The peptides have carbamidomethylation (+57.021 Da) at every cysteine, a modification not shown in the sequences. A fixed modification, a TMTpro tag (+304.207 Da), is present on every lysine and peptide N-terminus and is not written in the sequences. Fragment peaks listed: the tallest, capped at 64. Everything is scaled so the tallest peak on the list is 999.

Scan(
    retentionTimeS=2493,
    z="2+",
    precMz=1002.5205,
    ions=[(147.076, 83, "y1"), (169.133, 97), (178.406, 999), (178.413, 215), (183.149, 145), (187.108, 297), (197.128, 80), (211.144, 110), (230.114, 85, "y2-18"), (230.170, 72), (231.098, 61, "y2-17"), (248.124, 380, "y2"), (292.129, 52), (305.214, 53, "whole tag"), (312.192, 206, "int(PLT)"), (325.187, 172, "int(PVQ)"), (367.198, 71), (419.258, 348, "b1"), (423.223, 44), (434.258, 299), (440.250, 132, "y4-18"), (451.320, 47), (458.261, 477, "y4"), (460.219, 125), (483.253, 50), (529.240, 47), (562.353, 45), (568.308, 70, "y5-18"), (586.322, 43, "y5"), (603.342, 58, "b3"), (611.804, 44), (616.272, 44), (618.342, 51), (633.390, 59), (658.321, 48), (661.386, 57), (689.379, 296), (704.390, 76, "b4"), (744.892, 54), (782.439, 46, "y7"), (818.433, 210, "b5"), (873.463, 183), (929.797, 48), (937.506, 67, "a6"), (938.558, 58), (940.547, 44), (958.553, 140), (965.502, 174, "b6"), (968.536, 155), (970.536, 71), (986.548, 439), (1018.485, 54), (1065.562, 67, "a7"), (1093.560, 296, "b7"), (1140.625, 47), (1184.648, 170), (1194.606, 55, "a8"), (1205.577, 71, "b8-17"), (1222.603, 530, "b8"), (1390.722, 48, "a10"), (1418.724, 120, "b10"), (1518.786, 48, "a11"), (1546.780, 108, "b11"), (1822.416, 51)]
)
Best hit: NPSTNFQEPVQPLTQ (almost certain)
Modified residues: only the fixed ones
Calculated mass: 2003.0285 Da
Error: -1.0 ppm
Intensity explained: 45%
Bonds covered: 11 of 14
Protein: Spermidine synthase (SRM, P19623)
Residues: 254-268
Organism: Homo sapiens
Specificity: one end was not made by the enzyme
Residues the ladder does not order: P2-S3, P9-V10, P12-L13

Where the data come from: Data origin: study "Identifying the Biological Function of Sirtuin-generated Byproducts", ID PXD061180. The sample was obtained from Homo sapiens. Sample details: strain: HCT116; material: cell lysate; extract: soluble fraction after 48-58 °C heat gradient; multiplexed treatments: water control, O-acetyl-ADP-ribose, ADP-ribose, nicotinamide, NAD, AMP (1 mM each). Proteolysis: trypsin. The spectra come from Orbitrap Fusion Lumos, and fragmentation was by HCD.